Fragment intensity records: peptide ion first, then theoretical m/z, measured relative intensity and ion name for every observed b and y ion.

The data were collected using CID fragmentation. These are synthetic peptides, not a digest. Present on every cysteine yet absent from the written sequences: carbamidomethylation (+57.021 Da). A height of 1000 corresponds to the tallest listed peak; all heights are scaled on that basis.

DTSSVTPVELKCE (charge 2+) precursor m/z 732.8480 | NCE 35
[874.434:1000] = y7
[975.482:860] = y8
[436.186:410] = y3
[678.313:330] = y5
[591.262:270] = b6
[659.321:270] = b12++
[1029.510:270] = b10
[675.334:260] = y12++
[549.270:210] = y4
[624.811:190] = y11++
[308.091:160] = y2
[787.383:150] = b8
[1157.605:130] = b11
[916.426:120] = b9
[490.214:100] = b5
[437.721:80] = y7++
[1074.550:80] = y9
[537.779:70] = y9++
[1161.582:70] = y10
[688.315:50] = b7
[488.244:30] = y8++
[581.295:30] = y10++
[777.381:30] = y6
[1248.614:30] = y11
[217.082:20] = b2
[389.194:20] = y6++
[391.146:20] = b4
[1317.635:20] = b12
[304.114:10] = b3
[579.306:10] = b11++

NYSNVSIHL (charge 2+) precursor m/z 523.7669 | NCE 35
[769.420:1000] = y7
[469.277:390] = y4
[278.114:340] = b2
[578.257:190] = b5
[682.388:190] = y6
[458.220:130] = b8++
[466.745:130] = y8++
[568.345:90] = y5
[269.161:70] = y2
[365.146:50] = b3
[382.245:40] = y3
[479.188:30] = b4
[665.289:20] = b6
[778.373:20] = b7
[915.432:10] = b8

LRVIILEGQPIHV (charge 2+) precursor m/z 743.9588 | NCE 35
[1232.772:1000] = b11
[1022.636:830] = b9
[685.419:820] = b12++
[837.556:350] = b7
[465.282:280] = y4
[255.145:250] = y2
[650.362:190] = y6
[708.513:170] = b6
[595.429:150] = b5
[892.489:100] = y8
[1005.573:80] = y9
[560.348:70] = b10++
[894.577:70] = b8
[482.345:60] = b4
[779.405:60] = y7
[1217.725:50] = y11
[447.792:40] = b8++
[511.821:40] = b9++
[609.366:40] = y11++
[687.417:40] = y12++
[1119.688:40] = b10
[616.890:30] = b11++
[1118.657:30] = y10
[270.192:20] = b2
[368.229:20] = y3
[369.261:20] = b3
[419.281:10] = b7++
[559.832:10] = y10++
[593.341:10] = y5

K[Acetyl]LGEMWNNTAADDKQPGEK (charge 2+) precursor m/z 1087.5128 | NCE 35
[430.230:1000] = y4
[801.410:660] = y7
[945.918:640] = y17++
[686.383:490] = y6
[1744.796:480] = b15
[1387.645:380] = y13
[987.474:370] = y9
[1373.615:360] = b12
[1058.511:330] = y10
[1488.642:310] = b13
[1573.724:280] = y14
[916.437:250] = y8
[1273.602:230] = y12
[1159.559:200] = y11
[687.311:180] = b12++
[1014.460:180] = b18++
[852.886:170] = y15++
[917.407:160] = y16++
[1616.737:160] = b14
[1015.467:150] = b8
[787.381:140] = b6
[901.424:130] = b7
[1002.460:130] = y18++
[558.288:120] = y5
[1704.765:100] = y15
[470.261:80] = b4
[1258.589:80] = b11
[601.301:60] = b5
[1187.551:60] = b10
[872.902:50] = b15++
[1890.829:50] = y17
[1116.514:40] = b9
[333.177:30] = y3
[558.761:30] = b9++
[341.218:20] = b3
[629.798:20] = b11++
[637.305:20] = y12++
[694.326:20] = y13++
[808.872:20] = b14++
[921.428:20] = b16++
[949.939:20] = b17++
[744.825:10] = b13++

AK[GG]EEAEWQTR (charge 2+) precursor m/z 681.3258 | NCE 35
[1048.469:1000] = y8
[590.305:570] = y4
[919.427:500] = y7
[790.384:460] = y6
[719.347:390] = y5
[443.225:250] = b3
[404.225:240] = y3
[772.347:230] = b6
[314.182:200] = b2
[645.807:190] = y9++
[643.305:150] = b5
[572.267:140] = b4
[958.427:140] = b7
[276.167:120] = y2
[1086.485:100] = b8
[1187.533:60] = b9
[386.677:40] = b6++

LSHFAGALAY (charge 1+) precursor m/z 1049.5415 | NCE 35
[868.468:1000] = b9
[797.430:680] = b8
[684.346:330] = b7
[849.425:130] = y8
[556.288:70] = b5
[485.251:40] = b4
[613.309:40] = b6
[712.366:30] = y7
[338.182:20] = b3

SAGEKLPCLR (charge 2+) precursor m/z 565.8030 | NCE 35
[545.286:1000] = y4
[658.370:440] = y5
[586.320:270] = b6
[786.465:220] = y6
[486.768:200] = y8++
[345.140:100] = b4
[522.287:80] = y9++
[393.736:70] = y6++
[473.235:70] = b5
[216.098:40] = b3
[458.258:30] = y7++
[915.508:30] = y7
[956.487:30] = b9
[972.530:30] = y8
[175.119:20] = y1
[422.205:20] = b8++
[448.234:20] = y3
[288.203:10] = y2
[478.747:10] = b9++
[843.403:10] = b8

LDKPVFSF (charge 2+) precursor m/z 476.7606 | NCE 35
[166.086:1000] = y1
[787.435:800] = b7
[700.403:500] = b6
[253.118:450] = y2
[724.403:450] = y6
[394.221:400] = b7++
[454.266:250] = b4
[553.334:250] = b5
[596.308:250] = y5
[400.187:200] = y3
[229.118:150] = b2
[839.430:150] = y7
[277.171:100] = b5++
[357.213:100] = b3
[362.705:50] = y6++
[420.219:50] = y7++

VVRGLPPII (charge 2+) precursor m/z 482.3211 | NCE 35
[416.774:1000] = b8++
[525.351:400] = b5
[439.292:390] = y4
[360.232:320] = b7++
[832.540:140] = b8
[622.404:30] = b6
[719.456:30] = b7
[311.705:20] = b6++
[342.239:20] = y3
[245.186:10] = y2

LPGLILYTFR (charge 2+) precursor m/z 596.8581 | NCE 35
[540.316:1000] = y9++
[699.382:480] = y5
[812.466:480] = y6
[586.298:260] = y4
[494.334:230] = b5
[982.572:230] = y8
[381.250:180] = b4
[268.166:140] = b3
[423.235:80] = y3
[607.418:40] = b6
[925.551:40] = y7
[1079.625:40] = y9
[770.481:30] = b7
[211.144:20] = b2
[322.187:20] = y2

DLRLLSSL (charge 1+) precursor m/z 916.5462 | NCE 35
[801.519:1000] = y7
[785.452:100] = b7
[688.435:70] = y6
[385.219:20] = b3
[698.420:20] = b6
[498.303:10] = b4
[611.388:10] = b5

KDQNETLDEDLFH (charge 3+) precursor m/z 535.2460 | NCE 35
[775.326:1000] = y6
[716.321:410] = b6
[660.299:360] = y5
[472.720:300] = b8++
[444.709:290] = y7++
[388.167:260] = y6++
[829.405:230] = b7
[415.206:200] = b7++
[358.664:190] = b6++
[615.273:180] = b5
[303.145:150] = y2
[416.229:150] = y3
[651.296:150] = b11++
[888.410:150] = y7
[495.232:140] = y8++
[594.754:110] = b10++
[616.775:80] = y10++
[156.077:70] = y1
[486.231:60] = b4
[724.831:60] = b12++
[330.653:50] = y5++
[559.754:50] = y9++
[243.619:40] = b4++
[372.188:40] = b3
[944.432:40] = b8
[308.140:30] = b5++
[738.318:30] = y12++
[989.457:30] = y8
[244.129:20] = b2

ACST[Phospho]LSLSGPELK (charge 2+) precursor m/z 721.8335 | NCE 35
[830.462:1000] = y8
[630.346:520] = y6
[543.314:470] = y5
[743.430:350] = y7
[486.292:150] = y4
[943.546:130] = y9
[1211.592:130] = y11
[700.237:110] = b6
[613.205:100] = b5
[686.315:100] = y12++
[900.353:80] = b8
[315.676:60] = y6++
[813.321:60] = b7
[260.197:50] = y2
[1296.554:50] = b12
[232.075:40] = b2
[606.300:40] = y11++
[1124.560:30] = y10
[1183.470:30] = b11
[319.107:20] = b3
[389.239:20] = y3
[500.121:20] = b4
[957.375:20] = b9
[372.219:10] = y7++
[415.735:10] = y8++
[562.784:10] = y10++